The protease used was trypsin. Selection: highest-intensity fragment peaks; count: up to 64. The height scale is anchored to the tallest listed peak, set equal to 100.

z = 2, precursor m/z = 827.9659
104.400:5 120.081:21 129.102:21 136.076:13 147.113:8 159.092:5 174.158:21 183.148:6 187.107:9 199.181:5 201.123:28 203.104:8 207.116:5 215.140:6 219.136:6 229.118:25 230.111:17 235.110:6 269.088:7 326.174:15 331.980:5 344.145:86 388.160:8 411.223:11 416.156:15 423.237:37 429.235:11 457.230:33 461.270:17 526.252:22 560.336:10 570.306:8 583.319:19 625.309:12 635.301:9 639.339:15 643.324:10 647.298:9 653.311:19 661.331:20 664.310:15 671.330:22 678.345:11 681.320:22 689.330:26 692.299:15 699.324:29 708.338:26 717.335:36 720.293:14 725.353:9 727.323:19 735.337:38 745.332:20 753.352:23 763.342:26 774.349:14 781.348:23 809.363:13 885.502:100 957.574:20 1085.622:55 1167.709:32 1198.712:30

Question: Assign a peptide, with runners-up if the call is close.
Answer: DLDIISIPEVVSNIK (prob. 0.99)

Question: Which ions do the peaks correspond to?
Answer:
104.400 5 ?
120.081 21 ?
129.102 21 y1-H2O
136.076 13 ?
147.113 8 y1
159.092 5 ?
174.158 21 ?
183.148 6 ?
187.107 9 ?
199.181 5 ?
201.123 28 a2
203.104 8 ?
207.116 5 ?
215.140 6 ?
219.136 6 ?
229.118 25 b2
230.111 17 ?
235.110 6 ?
269.088 7 ?
326.174 15 ?
331.980 5 ?
344.145 86 b3
388.160 8 ?
411.223 11 ?
416.156 15 ?
423.237 37 ?
429.235 11 a4
457.230 33 b4
461.270 17 y4
526.252 22 ?
560.336 10 y5
570.306 8 b5
583.319 19 ?
625.309 12 ?
635.301 9 ?
639.339 15 b6-H2O
643.324 10 ?
647.298 9 ?
653.311 19 ?
661.331 20 ?
664.310 15 ?
671.330 22 ?
678.345 11 ?
681.320 22 ?
689.330 26 ?
692.299 15 ?
699.324 29 ?
708.338 26 ?
717.335 36 ?
720.293 14 ?
725.353 9 ?
727.323 19 ?
735.337 38 ?
745.332 20 ?
753.352 23 ?
763.342 26 ?
774.349 14 ?
781.348 23 ?
809.363 13 ?
885.502 100 y8
957.574 20 ?
1085.622 55 y10
1167.709 32 ?
1198.712 30 y11

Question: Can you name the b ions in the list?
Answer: b2, b3, b4 and b5.

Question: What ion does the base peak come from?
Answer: The peak at m/z 885.502 comes from y8, that is, the last 8 residues (PEVVSNIK), charge 1+.

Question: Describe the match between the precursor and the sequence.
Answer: Since the calculated m/z is 827.9667, the error works out to -1.0 ppm.